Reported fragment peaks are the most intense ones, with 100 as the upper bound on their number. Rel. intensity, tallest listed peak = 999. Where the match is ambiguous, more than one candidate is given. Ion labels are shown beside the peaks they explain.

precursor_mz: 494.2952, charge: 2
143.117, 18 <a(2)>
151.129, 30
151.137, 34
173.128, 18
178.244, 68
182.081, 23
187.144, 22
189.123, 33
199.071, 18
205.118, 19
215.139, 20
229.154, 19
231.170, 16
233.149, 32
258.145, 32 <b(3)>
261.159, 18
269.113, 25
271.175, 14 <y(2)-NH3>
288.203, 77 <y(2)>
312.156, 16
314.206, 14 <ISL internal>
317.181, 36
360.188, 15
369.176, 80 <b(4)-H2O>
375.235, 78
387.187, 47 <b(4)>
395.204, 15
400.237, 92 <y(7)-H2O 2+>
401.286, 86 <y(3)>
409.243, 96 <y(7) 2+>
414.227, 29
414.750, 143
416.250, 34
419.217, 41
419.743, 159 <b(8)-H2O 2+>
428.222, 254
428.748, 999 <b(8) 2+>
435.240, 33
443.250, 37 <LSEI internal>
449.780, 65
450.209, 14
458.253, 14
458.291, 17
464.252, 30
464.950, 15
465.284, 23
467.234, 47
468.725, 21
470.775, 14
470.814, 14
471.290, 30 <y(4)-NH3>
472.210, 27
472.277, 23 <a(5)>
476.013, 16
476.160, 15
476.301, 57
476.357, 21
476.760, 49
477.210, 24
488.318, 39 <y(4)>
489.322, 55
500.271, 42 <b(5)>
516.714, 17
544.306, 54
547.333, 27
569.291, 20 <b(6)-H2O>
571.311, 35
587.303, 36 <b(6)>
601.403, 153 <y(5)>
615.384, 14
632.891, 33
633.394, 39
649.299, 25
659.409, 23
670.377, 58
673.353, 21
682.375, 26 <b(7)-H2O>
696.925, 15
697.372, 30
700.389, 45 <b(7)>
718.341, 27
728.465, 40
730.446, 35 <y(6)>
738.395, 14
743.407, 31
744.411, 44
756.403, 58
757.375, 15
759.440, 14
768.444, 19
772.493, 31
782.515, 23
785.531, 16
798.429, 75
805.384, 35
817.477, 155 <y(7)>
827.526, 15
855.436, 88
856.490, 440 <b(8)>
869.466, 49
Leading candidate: GLSEISLRL
Confidence: high
Also possible: none found
Modifications: none; Formula: C43H78N12O14; Theoretical neutral mass: 986.5760 Da; Mass error: -0.2 ppm; Cleavages seen: 7 of 8; Protein: Dedicator of cytokinesis protein 11 (DOCK11, Q5JSL3); Residues the ladder does not order: G1-L2

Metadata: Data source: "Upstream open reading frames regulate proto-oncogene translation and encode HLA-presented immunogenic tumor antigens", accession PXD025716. Sample from Homo sapiens. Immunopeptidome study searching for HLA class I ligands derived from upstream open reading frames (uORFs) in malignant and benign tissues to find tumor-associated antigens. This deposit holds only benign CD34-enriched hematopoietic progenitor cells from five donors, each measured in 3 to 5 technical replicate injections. Sample conditions: material: CD34-enriched hematopoietic progenitor cells from mobilized blood; clinical group: benign (no hematological malignancy); extract: HLA class I peptides (W6/32 immunoaffinity); method: nano-LC-MS/MS, Orbitrap Fusion Lumos, CID, positive. Enzyme: none (no digestion step). Dissociation method: CID.